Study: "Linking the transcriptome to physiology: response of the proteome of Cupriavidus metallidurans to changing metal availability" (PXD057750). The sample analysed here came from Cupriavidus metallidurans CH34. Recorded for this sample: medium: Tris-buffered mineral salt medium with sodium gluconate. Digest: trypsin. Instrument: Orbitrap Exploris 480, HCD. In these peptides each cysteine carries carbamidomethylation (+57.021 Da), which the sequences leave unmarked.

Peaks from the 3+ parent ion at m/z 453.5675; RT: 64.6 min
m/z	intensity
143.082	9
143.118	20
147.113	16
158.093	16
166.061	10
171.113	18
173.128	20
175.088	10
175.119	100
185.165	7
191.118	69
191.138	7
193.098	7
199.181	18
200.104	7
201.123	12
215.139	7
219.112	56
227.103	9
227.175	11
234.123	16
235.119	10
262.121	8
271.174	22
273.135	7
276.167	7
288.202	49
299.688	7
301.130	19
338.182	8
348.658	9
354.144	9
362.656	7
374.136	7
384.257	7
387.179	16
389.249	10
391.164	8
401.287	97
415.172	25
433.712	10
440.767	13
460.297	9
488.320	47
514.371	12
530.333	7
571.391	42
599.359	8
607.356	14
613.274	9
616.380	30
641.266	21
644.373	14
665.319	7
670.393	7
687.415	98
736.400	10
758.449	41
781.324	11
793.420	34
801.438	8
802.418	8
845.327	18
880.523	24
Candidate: GGYHPEM[+15.9949]GLLLR (0.99)
Modifications: oxidation on M7; Elemental formula: C60H95N17O17S; Theoretical neutral mass: 1357.6813 Da; Mass error: -0.4 ppm; Backbone bonds with an ion: 7 of 11; Protein match: Leucine/isoleucine/valine transporter subunit, periplasmic-binding component of ABC superfamily (livK1, Q1LKG9); Position in protein: 229-240; Protein's organism: Cupriavidus metallidurans; Termini: one end was not made by the enzyme
What each peak is:
158.09  y1-NH3
175.12  y1
271.17  y2-NH3
288.20  y2
374.14  PEM[+15.9949] internal
384.26  y3-NH3
387.18  a4
401.29  y3
415.17  b4
514.37  y4
571.39  y5
613.27  a6
641.27  b6
781.32  b8-CH4SO
845.33  b8
880.52  y8-CH4SO